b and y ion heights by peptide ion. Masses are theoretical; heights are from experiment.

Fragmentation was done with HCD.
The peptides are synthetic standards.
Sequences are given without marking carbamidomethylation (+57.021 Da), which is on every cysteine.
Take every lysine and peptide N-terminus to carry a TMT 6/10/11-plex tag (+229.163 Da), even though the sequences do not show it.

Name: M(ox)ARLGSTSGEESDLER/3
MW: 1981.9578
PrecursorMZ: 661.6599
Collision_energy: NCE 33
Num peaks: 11
175.1190 64 y1
417.2456 100 y3
618.3162 18 b10++
619.3046 27 y5
682.8375 18 b11++
748.3472 18 y6
783.8670 82 b13++
803.8870 27 y15++
904.9303 18 b15++
934.4113 18 y8
1021.4432 9 y9

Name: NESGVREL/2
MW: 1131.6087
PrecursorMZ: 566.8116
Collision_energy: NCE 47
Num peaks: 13
132.1019 13 y1
344.2131 24 b1
417.2456 5 y3
436.7430 13 b6++
473.2557 29 b2
501.2643 6 b7++
516.3140 3 y4
560.2878 29 b3
573.3355 7 y5
617.3092 100 b4
660.3675 21 y6
716.3776 21 b5
789.4101 7 y7

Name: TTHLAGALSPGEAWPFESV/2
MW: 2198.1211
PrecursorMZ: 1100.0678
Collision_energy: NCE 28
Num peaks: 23
334.1609 4 y3
541.3138 6 b9++
569.3245 6 b3
578.2820 100 y5
682.4086 9 b4
682.8722 16 b12++
718.3907 49 b13++
753.4457 9 b5
764.3614 23 y6
810.4671 5 b6
811.4304 32 b14++
859.9568 14 b15++
881.5042 11 b7
933.4910 4 b16++
994.5883 24 b8
998.0123 22 b17++
1041.5283 6 b18++
1081.6204 41 b9
1118.5153 19 y10
1205.5474 4 y11
1364.7372 9 b12
1435.7743 23 b13
1621.8535 44 b14

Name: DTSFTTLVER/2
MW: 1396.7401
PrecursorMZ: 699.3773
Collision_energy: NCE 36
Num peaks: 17
175.1190 100 y1
304.1616 9 y2
345.1971 48 b1
403.2299 8 y3
446.2448 16 b2
516.3140 8 y4
533.2769 26 b3
617.3617 10 y5
680.3453 35 b4
718.4094 15 y6
781.3929 34 b5
882.4406 73 b6
952.5098 28 y8
995.5247 45 b7
1053.5575 71 y9
1094.5931 20 b8
1223.6357 23 b9

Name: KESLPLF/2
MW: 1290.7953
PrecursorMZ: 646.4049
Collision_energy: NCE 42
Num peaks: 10
166.0863 14 y1
279.1703 27 y2
376.2231 16 y3
458.7970 100 b4++
507.3234 38 b5++
563.8654 11 b6++
587.4281 27 b1
716.4707 38 b2
803.5027 51 b3
916.5868 19 b4

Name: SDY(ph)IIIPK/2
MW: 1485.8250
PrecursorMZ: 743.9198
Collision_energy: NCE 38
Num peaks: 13
317.2022 9 b1
376.2757 11 y1
432.2292 22 b2
473.3285 100 y2
586.4125 12 y3
675.2589 10 b3
699.4966 5 y4
788.3429 19 b4
812.5807 2 y5
901.4269 30 b5
1014.5110 25 b6
1055.6104 2 y6
1170.6373 1 y7

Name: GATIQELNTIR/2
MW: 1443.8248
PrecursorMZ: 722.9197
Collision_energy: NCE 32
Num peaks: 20
175.1190 100 y1
287.1917 18 b1
288.2030 36 y2
358.2288 33 b2
389.2507 6 y3
459.2765 39 b3
503.2936 6 y4
572.3605 41 b4
579.8275 11 y10++
616.3777 66 y5
700.4191 54 b5
745.4203 12 y6
829.4617 100 b6
873.4789 32 y7
942.5458 36 b7
986.5629 26 y8
1056.5887 28 b8
1087.6106 32 y9
1157.6364 33 b9
1158.6477 26 y10

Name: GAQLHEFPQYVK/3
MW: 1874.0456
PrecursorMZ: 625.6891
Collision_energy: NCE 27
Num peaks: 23
368.7188 27 b5++
376.2757 12 y1
383.7367 1 y4++
432.2631 56 y5++
433.2401 100 b6++
475.3441 13 y2
486.2874 3 b3
505.7972 14 y6++
506.7743 67 b7++
555.3007 5 b8++
599.3714 10 b4
619.3300 11 b9++
638.4075 14 y3
638.8480 2 y8++
700.8616 4 b10++
736.4304 4 b5
750.3959 2 b11++
766.4661 4 y4
863.5188 29 y5
865.4730 7 b6
1010.5872 4 y6
1012.5413 9 b7
1139.6299 2 y7

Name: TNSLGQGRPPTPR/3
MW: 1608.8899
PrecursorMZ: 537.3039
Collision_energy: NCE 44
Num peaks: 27
175.1190 49 y1
235.6397 3 y4++
272.1717 27 y2
284.1661 18 y5++
331.2179 20 b1
362.2166 2 y6++
373.2194 3 y3
390.7274 2 y7++
445.2608 47 b2
470.2722 25 y4
483.2674 4 y9++
522.2934 28 b8++
532.2928 100 b3
539.8094 2 y10++
567.3250 100 y5
570.8198 3 b9++
583.3254 3 y11++
619.3462 2 b10++
640.3469 6 y12++
645.3769 25 b4
669.8700 5 b11++
702.3984 22 b5
718.3964 5 b12++
780.4475 2 y7
830.4570 7 b6
887.4784 11 b7
965.5275 2 y9

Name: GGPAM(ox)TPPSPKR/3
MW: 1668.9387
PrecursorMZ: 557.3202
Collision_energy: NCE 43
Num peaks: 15
175.1190 17 y1
287.1917 10 b1
315.2184 9 y3++
344.2131 25 b2
358.7345 2 y4++
407.2608 7 y5++
455.7872 100 y6++
506.3111 9 y7++
512.3030 42 b4
629.4296 3 y3
659.3384 5 b5
760.3861 2 b6
813.5144 9 y5
910.5671 16 y6
1011.6149 3 y7

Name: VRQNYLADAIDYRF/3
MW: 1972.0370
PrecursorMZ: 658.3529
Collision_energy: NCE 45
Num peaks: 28
166.0863 5 y1
243.1735 12 b2++
307.2028 5 b3++
322.1874 6 y2
329.2386 16 b1
364.2242 25 b4++
445.7559 25 b5++
450.2165 2 y7++
485.2507 100 y3
485.3397 12 b2
502.2979 17 b6++
537.8165 11 b7++
595.3300 97 b8++
600.2776 6 y4
613.3983 3 b3
630.8485 13 b9++
687.3906 1 b10++
713.3617 1 y5
727.4412 9 b4
744.9041 6 b11++
784.3988 12 y6
890.5046 6 b5
899.4258 3 y7
970.4629 4 y8
1003.5886 2 b6
1083.5470 2 y9
1189.6527 11 b8
1260.6898 2 b9

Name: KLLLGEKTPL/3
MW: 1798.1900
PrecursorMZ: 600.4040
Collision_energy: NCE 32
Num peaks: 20
229.1547 40 y2
294.2177 18 b1++
330.2024 10 y3
350.7597 38 b2++
407.3018 100 b3++
463.8438 78 b4++
492.3545 12 b5++
493.8078 3 y7++
556.8758 24 b6++
587.4281 5 b1
687.4603 12 y4
700.5121 4 b2
735.5048 14 b7++
786.0286 35 b8++
816.5028 6 y5
873.5243 43 y6
926.6803 5 b4
986.6083 26 y7
1099.6924 6 y8
1212.7765 4 y9

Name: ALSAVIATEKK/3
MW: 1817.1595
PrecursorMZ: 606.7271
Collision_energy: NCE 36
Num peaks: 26
301.2073 82 b1
367.2704 45 y2++
376.2757 50 y1
414.2914 50 b2
431.7917 14 y3++
482.3156 36 y4++
501.3234 36 b3
517.8342 41 y5++
572.3605 68 b4
574.3762 36 y6++
623.9104 27 y7++
659.4290 27 y8++
671.4290 100 b5
702.9449 59 y9++
721.9528 18 b10++
733.5336 18 y2
759.4870 50 y10++
784.5130 36 b6
855.5501 23 b7
862.5762 18 y3
956.5978 9 b8
963.6239 32 y4
1034.6610 45 y5
1085.6404 9 b9
1147.7451 27 y6
1246.8135 9 y7

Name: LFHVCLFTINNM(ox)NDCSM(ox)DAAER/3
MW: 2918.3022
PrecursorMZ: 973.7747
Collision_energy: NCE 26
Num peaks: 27
175.1190 27 y1
304.1616 32 y2
375.1987 43 y3
443.7440 50 b5++
446.2358 30 y4
500.2860 92 b6++
561.2627 27 y5
573.8202 85 b7++
624.3441 100 b8++
627.3816 27 b3
680.8861 12 b9++
723.2581 35 y12++
726.4500 27 b4
737.9075 65 b10++
780.2796 43 y13++
794.9290 48 b11++
868.4467 43 b12++
886.4807 22 b5
925.4681 35 b13++
982.9816 22 b14++
999.5647 18 b6
1070.3877 27 y9
1146.6332 22 b7
1184.4307 40 y10
1247.6808 18 b8
1445.5090 22 y12
1559.5519 32 y13